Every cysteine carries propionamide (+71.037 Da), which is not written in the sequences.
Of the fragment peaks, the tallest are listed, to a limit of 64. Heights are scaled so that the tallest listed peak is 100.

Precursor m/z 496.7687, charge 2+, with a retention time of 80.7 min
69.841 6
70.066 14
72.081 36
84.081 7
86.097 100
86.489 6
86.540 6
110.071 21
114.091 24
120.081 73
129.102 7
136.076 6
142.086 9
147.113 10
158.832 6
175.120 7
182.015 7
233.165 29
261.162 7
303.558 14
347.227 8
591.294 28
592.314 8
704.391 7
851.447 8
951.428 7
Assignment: [Acetyl]-VFIEDISK
Reliability: 99%
Modified residues: acetylation on the N-terminus | Chemical formula: C46H73N9O15 | Precursor mass error: +0.2 ppm | Intensity explained: 70% | Backbone bonds with an ion: 5 of 7 | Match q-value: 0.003 | Order not shown by the fragments: E4-D5, I6-S7
Peak identities: 72.081 -> imm. V, 84.081 -> imm. K-17, 86.097 -> imm. L/I, 114.091 -> a1, 120.081 -> imm. F, 129.102 -> y1-18, 142.086 -> b1, 147.113 -> y1, 261.162 -> a2, 347.227 -> y3, 591.294 -> y5, 704.391 -> y6, 851.447 -> y7

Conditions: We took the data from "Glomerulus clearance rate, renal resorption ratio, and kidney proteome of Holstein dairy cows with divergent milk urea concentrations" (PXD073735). This sample is of Bos taurus origin. Sample details: strain: German Holstein; material: kidney cortex and medulla; medium: total mixed ration, 15% crude protein. The digest was prepared with trypsin. These spectra were measured on Q Exactive HF.